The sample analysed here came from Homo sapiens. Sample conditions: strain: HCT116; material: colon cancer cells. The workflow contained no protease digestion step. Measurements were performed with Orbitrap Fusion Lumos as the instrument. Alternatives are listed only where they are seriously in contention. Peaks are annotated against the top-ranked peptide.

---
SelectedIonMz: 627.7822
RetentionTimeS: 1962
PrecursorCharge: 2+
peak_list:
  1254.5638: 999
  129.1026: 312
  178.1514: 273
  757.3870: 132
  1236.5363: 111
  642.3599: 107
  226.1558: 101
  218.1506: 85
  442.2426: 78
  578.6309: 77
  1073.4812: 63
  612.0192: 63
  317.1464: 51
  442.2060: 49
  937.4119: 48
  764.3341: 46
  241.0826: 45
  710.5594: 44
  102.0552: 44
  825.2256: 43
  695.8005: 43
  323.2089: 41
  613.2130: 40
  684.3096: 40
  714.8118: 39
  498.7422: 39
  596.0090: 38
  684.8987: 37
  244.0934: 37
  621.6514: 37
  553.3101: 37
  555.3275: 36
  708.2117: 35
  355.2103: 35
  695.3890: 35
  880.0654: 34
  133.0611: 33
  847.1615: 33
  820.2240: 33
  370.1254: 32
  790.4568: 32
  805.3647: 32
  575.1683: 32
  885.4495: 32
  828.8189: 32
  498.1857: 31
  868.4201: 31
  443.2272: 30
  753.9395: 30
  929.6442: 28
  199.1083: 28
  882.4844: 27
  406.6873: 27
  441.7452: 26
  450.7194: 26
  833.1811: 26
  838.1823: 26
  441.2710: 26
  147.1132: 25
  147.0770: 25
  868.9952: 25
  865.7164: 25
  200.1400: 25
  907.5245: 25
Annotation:
ion	m/z
immonium E	102.0552
y_2-H2O	200.1400
y_2	218.1506
b_2	241.0826
y_3	355.2103
b_3	370.1254
y_4	442.2426
y_8^2	443.2272
b_4	498.1857
y_9-H2O^2	498.7422
y_5	555.3275
b_5	613.2130
y_6	642.3599
y_7	757.3870
y_8-NH3	868.4201
y_8	885.4495
precursor	1254.5638
Interpretation: [Gln->pyro-Glu]-QEEQDSLSHKA
Confidence: 0.99
Formula: C51H79N15O22 | Monoisotopic mass: 1253.5524 Da | Error: -2.0 ppm | Bonds covered: 8 of 10 | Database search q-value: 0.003 | Source protein: Cerebellar degeneration-related protein 2 (CDR2, Q01850) | Residues: 368-378 | Protein's organism: Homo sapiens | Precursor neutral mass: 1253.550 Da | Order taken from the database: Q1-E2, K10-A11